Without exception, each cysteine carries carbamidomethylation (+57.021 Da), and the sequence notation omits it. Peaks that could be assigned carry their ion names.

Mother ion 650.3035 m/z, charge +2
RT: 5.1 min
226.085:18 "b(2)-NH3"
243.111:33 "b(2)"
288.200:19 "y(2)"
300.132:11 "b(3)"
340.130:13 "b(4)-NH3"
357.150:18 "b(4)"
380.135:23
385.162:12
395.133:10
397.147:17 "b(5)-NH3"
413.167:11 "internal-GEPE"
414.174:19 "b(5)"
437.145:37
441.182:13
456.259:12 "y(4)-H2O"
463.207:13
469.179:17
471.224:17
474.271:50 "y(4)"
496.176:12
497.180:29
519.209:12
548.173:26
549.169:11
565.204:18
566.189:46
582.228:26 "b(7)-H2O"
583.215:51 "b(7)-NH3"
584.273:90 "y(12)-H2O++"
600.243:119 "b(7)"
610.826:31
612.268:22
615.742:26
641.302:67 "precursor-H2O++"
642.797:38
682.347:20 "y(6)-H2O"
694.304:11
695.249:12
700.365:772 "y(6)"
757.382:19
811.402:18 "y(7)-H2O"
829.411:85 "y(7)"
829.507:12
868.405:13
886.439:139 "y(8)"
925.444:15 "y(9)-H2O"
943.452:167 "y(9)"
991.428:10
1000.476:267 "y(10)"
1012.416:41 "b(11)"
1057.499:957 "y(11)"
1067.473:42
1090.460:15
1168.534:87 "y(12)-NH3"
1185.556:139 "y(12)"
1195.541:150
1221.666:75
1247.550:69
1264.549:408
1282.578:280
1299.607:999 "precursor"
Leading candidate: NQGGGGEPEGELR
How sure: confident
PTMs: none; Chemical formula: C51H82N18O22; Calculated mass: 1298.5851 Da; Mass error: +5.6 ppm; Matched intensity: 74%; Cleavages seen: 9 of 12; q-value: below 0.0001; Order not fixed by the main ion series: P8-E9, G10-E11, L12-R13

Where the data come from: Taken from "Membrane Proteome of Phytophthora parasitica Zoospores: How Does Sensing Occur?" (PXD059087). The sample was taken from Phytophthora nicotianae. Flagella and cell bodies separated, membrane proteins enriched (Mem-PER kit), SDS-PAGE gel bands trypsin-digested, C18 desalted; nanoElute C18 Aurora column, timsTOF Pro, positive DDA-PASEF, PEAKS label-free quantification. Sample details: material: zoospore flagella membrane fraction; time: zoospore stage; medium: V8 liquid medium, then 2% water agar for 7 days, zoospores released in water; extract: membrane-enriched (Mem-PER), SDS-PAGE gel band in-gel tryptic digest. The protease used was trypsin. Recorded on timsTOF Pro.